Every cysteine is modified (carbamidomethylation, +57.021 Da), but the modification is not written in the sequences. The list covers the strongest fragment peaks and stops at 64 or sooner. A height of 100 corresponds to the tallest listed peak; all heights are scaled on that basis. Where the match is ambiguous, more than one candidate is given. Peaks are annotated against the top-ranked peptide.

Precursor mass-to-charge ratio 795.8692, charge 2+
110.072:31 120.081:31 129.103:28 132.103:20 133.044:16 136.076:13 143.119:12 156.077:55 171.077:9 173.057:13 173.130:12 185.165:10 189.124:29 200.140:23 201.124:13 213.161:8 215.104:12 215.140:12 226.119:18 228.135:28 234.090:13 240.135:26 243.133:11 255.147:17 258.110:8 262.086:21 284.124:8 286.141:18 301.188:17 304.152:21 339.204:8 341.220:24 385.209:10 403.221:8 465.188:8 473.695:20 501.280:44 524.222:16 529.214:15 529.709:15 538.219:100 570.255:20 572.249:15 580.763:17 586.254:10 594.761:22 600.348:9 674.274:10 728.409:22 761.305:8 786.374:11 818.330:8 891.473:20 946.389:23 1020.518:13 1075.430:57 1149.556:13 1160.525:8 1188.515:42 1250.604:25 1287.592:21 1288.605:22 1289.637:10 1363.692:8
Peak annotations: y1+ = 132.103, y2+ = 189.124, y3+ = 304.152, y4+ = 403.221, b2+ = 262.086, b5+ = 674.274, b6+ = 761.305, b7+ = 818.330, b8+ = 946.389, b8++ = 473.695, b9+ = 1075.430, b9++ = 538.219, b10+ = 1188.515, b10++ = 594.761, b11+ = 1287.592, y3-H2O+ = 286.141, y4-H2O+ = 385.209, b8-NH3++ = 465.188, b9-H2O++ = 529.214, b9-NH3++ = 529.709, a1+ = 133.044, a2+ = 234.090, a10+ = 1160.525, internal DG = 173.057, internal LV-CO = 185.165, internal LV = 213.161, internal VD = 215.104, internal EL-CO = 215.140, internal EL = 243.133, internal QE = 258.110, H immonium = 110.072, F immonium = 120.081, b11+ isotope = 1288.605
Candidates, best first: {"CTFQHSGQELVDGL": 0.99}
PTMs: only the fixed ones; Formula: C67H103N19O24S; Error: +5.9 ppm; Bonds covered: 10 of 13; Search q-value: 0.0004; Observed mass: 1589.724 Da; Peptide ends: one end was not made by the enzyme; Order taken from the database: C1-T2, F3-H5

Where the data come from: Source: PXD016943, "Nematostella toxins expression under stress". Derived from Nematostella vectensis. Sample details: material: whole polyps (3 females pooled); strain: North Carolina population; treatment: control (20 °C, normal conditions). Enzyme used for proteolysis: trypsin. Mass spectrometer Q Exactive, fragmentation HCD.